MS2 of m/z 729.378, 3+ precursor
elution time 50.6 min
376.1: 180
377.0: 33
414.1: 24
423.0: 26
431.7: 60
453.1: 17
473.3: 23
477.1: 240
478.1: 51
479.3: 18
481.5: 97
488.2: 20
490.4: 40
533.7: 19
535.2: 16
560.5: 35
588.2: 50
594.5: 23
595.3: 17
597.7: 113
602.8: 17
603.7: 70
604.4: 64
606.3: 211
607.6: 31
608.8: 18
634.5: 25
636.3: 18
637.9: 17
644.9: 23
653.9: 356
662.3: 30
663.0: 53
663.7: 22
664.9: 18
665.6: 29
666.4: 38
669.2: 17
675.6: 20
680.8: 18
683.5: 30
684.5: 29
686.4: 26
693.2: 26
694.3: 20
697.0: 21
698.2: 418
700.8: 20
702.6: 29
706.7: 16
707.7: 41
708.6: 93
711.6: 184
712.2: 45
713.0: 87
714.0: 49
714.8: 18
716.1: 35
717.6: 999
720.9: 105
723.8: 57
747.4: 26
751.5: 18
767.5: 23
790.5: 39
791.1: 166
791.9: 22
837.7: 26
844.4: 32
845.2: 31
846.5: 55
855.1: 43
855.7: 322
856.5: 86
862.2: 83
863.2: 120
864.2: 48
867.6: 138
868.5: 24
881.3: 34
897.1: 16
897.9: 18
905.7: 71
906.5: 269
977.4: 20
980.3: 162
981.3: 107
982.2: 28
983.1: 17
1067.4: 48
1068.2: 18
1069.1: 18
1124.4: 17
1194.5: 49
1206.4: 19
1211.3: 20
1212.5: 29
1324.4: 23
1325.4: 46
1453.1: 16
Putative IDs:
- [TMT6plex]-STDSSSSVSGSLQQETK[TMT6plex]	confident, 99%
Mods: a TMT 6/10/11-plex tag on the N-terminus and a TMT 6/10/11-plex tag on K17; Chemical formula: C83[13C]8H154N22[15N]2O37; Calculated mass: 2185.1116 Da; Matched intensity: 46%; Bonds covered: 7 of 16; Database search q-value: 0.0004
Ion assignments: b13-H2O++ at 717.6, b15++ at 855.7, y2 at 477.1, b11++ or y3 at 606.3, y1 at 376.1, b14++ at 791.1, b8 at 980.3, b7-H2O at 863.2, b11-H2O++ or b11-NH3++ at 597.7, b8 iso1 at 981.3, b8-H2O++ at 481.5, y5 at 862.2, y9++ at 603.7, y2 iso1 at 478.1, y3-H2O at 588.2, b7-H2O iso1 at 864.2, b9 at 1067.4, b7 at 881.3, y1 iso1 at 377.0, y5-H2O at 844.4

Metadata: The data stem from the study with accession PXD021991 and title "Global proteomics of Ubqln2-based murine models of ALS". The study's record names Homo sapiens and Mus musculus. Sample conditions: material: hippocampus; tmt channels: Ubqln2 knockout and wild type littermates mixed; method: TMT10-plex SPS-MS3, Orbitrap Fusion; fraction: 9. Proteolytic enzyme: trypsin. Fragmentation used: CID. The fragment scans are low resolution (about ±0.5 m/z).